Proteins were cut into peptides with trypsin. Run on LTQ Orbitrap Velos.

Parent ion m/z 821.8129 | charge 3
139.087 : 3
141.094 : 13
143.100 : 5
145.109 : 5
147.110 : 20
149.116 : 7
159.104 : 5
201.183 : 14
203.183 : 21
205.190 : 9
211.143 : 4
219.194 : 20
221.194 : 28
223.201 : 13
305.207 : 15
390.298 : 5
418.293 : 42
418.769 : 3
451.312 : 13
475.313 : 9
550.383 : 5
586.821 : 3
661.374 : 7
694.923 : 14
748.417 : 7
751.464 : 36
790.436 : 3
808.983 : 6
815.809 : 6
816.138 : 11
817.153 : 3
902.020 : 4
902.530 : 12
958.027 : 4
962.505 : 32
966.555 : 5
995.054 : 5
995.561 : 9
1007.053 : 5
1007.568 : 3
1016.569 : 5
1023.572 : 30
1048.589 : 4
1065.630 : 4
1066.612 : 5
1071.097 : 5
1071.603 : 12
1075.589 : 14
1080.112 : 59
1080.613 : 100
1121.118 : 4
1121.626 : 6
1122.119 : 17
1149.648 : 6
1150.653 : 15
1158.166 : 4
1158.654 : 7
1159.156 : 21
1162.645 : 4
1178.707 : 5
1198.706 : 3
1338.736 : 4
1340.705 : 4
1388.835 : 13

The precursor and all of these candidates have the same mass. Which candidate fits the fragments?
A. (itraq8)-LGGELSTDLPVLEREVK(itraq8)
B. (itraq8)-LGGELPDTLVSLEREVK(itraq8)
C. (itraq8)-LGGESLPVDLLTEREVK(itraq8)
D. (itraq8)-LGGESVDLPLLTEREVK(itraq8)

Option D: (itraq8)-LGGESVDLPLLTEREVK(itraq8). How many b and y ions match? 10 for A, 10 for B, 13 for C and 19 for D.

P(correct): 99%
Annotation: {"a1": 390.298, "b1": 418.293, "y1": 451.312, "b2": 475.313, "y2": 550.383, "b4": 661.374, "y9^2+": 694.923, "b5": 748.417, "y10^2+": 751.464, "y11^2+": 808.983, "parent-H2O^3+": 815.809, "parent-NH3^3+": 816.138, "y13^2+": 902.020, "y14-NH3^2+": 958.027, "b7": 962.505, "y14^2+": 966.555, "y15^2+": 995.054, "y15^2+ 13C": 995.561, "b16^2+": 1007.053, "y16^2+": 1023.572, "y6-NH3": 1048.589, "y6": 1065.630, "b8": 1075.589, "y7": 1178.707, "y9": 1388.835}